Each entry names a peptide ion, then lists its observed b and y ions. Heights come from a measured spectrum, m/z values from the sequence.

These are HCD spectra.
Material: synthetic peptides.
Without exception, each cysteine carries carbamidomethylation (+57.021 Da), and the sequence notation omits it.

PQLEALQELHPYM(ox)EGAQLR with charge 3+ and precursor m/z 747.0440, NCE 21
"175.119","30" [y1] "226.119","833" [b2] "339.203","289" [b3] "468.245","159" [b4] "539.282","92" [b5]
"540.761","170" [y9(2+)] "544.320","40" [y5] "580.309","275" [b10(2+)] "609.290","128" [y10(2+)] "652.366","61" [b6]
"665.832","183" [y11(2+)] "710.367","43" [b12(2+)] "730.354","161" [y12(2+)] "780.425","56" [b7] "794.383","213" [y13(2+)]
"850.925","232" [y14(2+)] "886.443","301" [y15(2+)] "909.468","70" [b8] "950.965","391" [y16(2+)] "1007.507","999" [y17(2+)]
"1022.552","48" [b9] "1071.536","101" [y18(2+)] "1080.514","213" [y9] "1159.611","60" [b10] "1217.573","28" [y10]

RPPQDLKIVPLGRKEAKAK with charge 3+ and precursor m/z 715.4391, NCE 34
"147.113","467" [y1] "218.150","267" [y2] "474.785","402" [b8(2+)] "524.319","158" [b9(2+)] "549.343","370" [y10(2+)]
"594.299","614" [b5] "707.383","459" [b6] "835.478","409" [b7] "948.562","174" [b8] "964.084","432" [b17(2+)]
"994.604","153" [y18(2+)] "999.602","215" [b18(2+)] "1000.626","197" [y9] "1097.679","999" [y10] "1196.747","117" [y11]

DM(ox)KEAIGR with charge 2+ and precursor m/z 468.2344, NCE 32
"175.119","441" [y1] "232.140","149" [y2] "263.070","195" [b2] "337.203","294" [y6(2+)] "345.224","492" [y3]
"410.721","650" [y7(2+)] "416.262","645" [y4] "520.207","80" [b4] "545.304","999" [y5] "673.399","869" [y6]

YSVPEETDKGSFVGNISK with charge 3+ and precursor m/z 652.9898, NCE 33
"147.113","87" [y1] "234.145","221" [y2] "251.103","240" [b2] "347.229","46" [y3] "461.272","22" [y4]
"518.293","184" [y5] "518.793","26" [y10(2+)] "576.306","15" [y11(2+)] "617.362","93" [y6] "691.352","176" [y13(2+)]
"755.873","136" [y14(2+)] "764.430","60" [y7] "804.399","999" [y15(2+)] "851.462","46" [y8] "853.933","74" [y16(2+)]
"897.449","58" [y17(2+)] "908.484","203" [y9] "1036.579","93" [y10] "1151.605","53" [y11] "1252.653","76" [y12]
"1381.696","48" [y13]

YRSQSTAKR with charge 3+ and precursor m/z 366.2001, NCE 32
"175.119","999" [y1] "238.153","38" [y4(2+)] "268.135","60" [b4(2+)] "303.214","338" [y2] "320.172","211" [b2]
"374.251","795" [y3] "407.204","199" [b3] "467.265","75" [y8(2+)] "475.299","332" [y4] "535.262","373" [b4]
"562.331","232" [y5] "622.294","62" [b5]

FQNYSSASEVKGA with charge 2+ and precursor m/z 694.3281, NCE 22
"147.076","23" [y2] "275.171","422" [y3] "276.134","994" [b2] "374.240","161" [y4] "390.177","254" [b3]
"499.743","4" [y10(2+)] "503.282","72" [y5] "553.241","235" [b4] "556.765","30" [y11(2+)] "590.314","183" [y6]
"620.794","137" [y12(2+)] "621.293","104" [b11(2+)] "640.273","85" [b5] "649.804","140" [b12(2+)] "661.352","125" [y7]
"727.305","30" [b6] "748.384","222" [y8] "798.342","60" [b7] "835.416","568" [y9] "885.374","37" [b8]
"998.479","273" [y10] "1014.416","75" [b9] "1112.522","999" [y11] "1241.580","18" [b11]

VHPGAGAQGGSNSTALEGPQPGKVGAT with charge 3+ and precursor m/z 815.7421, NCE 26
"120.066","107" [y1] "191.103","71" [y2] "237.135","226" [b2] "248.124","26" [y3] "315.184","35" [y7(2+)]
"347.193","80" [y4] "427.740","223" [y9(2+)] "456.251","111" [y10(2+)] "460.223","8" [b11(2+)] "462.246","24" [b5]
"475.287","43" [y5] "517.244","47" [b12(2+)] "519.267","12" [b6] "520.772","28" [y11(2+)] "532.309","36" [y6]
"560.760","60" [b13(2+)] "577.314","41" [y12(2+)] "590.305","37" [b7] "611.284","37" [b14(2+)] "629.362","999" [y7]
"646.803","260" [b15(2+)] "703.345","162" [b16(2+)] "718.363","77" [b8] "757.420","27" [y8] "767.866","199" [b17(2+)]
"775.385","44" [b9] "796.377","127" [b18(2+)] "807.410","13" [y17(2+)] "832.406","41" [b10] "844.903","28" [b19(2+)]
"854.473","330" [y9] "908.932","215" [b20(2+)] "911.495","447" [y10] "919.438","32" [b11] "985.969","27" [b22(2+)]
"1033.481","55" [b12] "1040.537","199" [y11] "1050.017","40" [b23(2+)] "1099.551","114" [b24(2+)] "1105.046","35" [y25(2+)]
"1120.513","43" [b13] "1128.062","82" [b25(2+)] "1153.621","75" [y12] "1163.580","32" [b26(2+)] "1221.561","46" [b14]
"1224.658","58" [y13] "1292.598","123" [b15] "1325.706","27" [y14] "1405.682","115" [b16] "1412.738","9" [y15]
"1534.724","166" [b17] "1591.746","106" [b18] "1816.857","45" [b20]

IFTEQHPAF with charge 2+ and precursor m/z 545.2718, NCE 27
"166.086","67" [y1] "237.123","8" [y2] "261.160","275" [b2] "334.176","116" [y3] "362.207","34" [b3]
"415.196","30" [y7(2+)] "462.732","22" [b8(2+)] "471.235","44" [y4] "488.730","71" [y8(2+)] "599.294","63" [y5]
"619.309","8" [b5] "728.336","103" [y6] "756.367","33" [b6] "829.384","999" [y7] "924.457","14" [b8]
"976.452","324" [y8]